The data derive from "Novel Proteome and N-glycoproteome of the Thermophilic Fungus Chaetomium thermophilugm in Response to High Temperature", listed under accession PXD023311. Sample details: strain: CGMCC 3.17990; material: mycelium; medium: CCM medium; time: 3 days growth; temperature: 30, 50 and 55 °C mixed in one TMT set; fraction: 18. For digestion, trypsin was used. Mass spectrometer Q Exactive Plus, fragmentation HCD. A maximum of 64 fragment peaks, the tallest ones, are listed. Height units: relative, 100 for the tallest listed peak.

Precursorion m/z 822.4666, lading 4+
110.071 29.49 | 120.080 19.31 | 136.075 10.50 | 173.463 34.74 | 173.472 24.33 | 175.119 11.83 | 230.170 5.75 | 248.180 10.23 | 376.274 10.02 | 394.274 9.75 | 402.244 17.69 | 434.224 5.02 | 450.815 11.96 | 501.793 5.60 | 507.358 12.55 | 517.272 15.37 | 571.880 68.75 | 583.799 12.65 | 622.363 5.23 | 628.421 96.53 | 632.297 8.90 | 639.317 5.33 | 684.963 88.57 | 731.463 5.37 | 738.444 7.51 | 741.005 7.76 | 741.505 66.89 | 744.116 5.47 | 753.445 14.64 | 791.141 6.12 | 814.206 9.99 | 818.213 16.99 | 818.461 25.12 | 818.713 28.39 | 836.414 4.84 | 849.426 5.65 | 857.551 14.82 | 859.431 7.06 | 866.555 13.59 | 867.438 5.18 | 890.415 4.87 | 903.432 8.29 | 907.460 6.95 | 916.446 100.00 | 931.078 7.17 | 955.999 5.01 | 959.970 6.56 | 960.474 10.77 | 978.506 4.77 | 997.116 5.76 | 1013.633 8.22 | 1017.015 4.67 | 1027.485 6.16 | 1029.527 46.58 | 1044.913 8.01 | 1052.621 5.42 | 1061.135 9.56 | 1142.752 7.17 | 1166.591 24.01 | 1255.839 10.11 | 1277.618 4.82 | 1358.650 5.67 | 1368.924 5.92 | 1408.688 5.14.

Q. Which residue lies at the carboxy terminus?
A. Arginine (R).

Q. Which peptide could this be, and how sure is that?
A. (+229.16)-K(+229.16)ISLLEIILYSFNQHIGNLDDQVR (99%)

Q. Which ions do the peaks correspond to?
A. 175.12 (y1), 402.24 (y3), 517.27 (y4), 632.30 (y5), 859.43 (y7), 916.45 (y8), 1029.53 (y9), 1166.59 (y10), 583.80 (y10^2), 1408.69 (y12), 903.43 (y15^2), 959.97 (y16^2), 394.27 (b3^2), 450.82 (b4^2), 507.36 (b5^2), 1142.75 (b6), 571.88 (b6^2), 1255.84 (b7), 628.42 (b7^2), 1368.92 (b8), 684.96 (b8^2), 741.51 (b9^2), 866.56 (b11^2), 997.12 (b13^2), 1061.14 (b14^2), 753.45 (b15^3), 791.14 (b16^3), 1277.62 (y11-NH3), 639.32 (y11-NH3^2), 857.55 (b11-H2O^2), 931.08 (b12-H2O^2), 1052.62 (b14-NH3^2), 818.21 (p-NH3^4), 110.07 (immonium H), 120.08 (immonium F), 136.08 (immonium Y), 230.17 (whole tag), 818.46 (p-NH3^4 isotope), 818.71 (p-NH3^4 2nd isotope), 960.47 (y16^2 isotope)

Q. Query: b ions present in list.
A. b3, b4, b5, b6, b7, b8, b9, b11, b13, b14, b15 and b16.

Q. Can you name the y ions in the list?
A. y1, y3, y4, y5, y7, y8, y9, y10, y12, y15 and y16.

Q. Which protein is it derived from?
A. EDC4-like protein pdc1 beta-propeller domain-containing protein (CTHT_0007720, G0RYS4, Chaetomium thermophilum), residues 1568 to 1591.

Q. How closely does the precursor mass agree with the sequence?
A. The theoretical m/z is 822.4695, which gives an error of -3.6 ppm.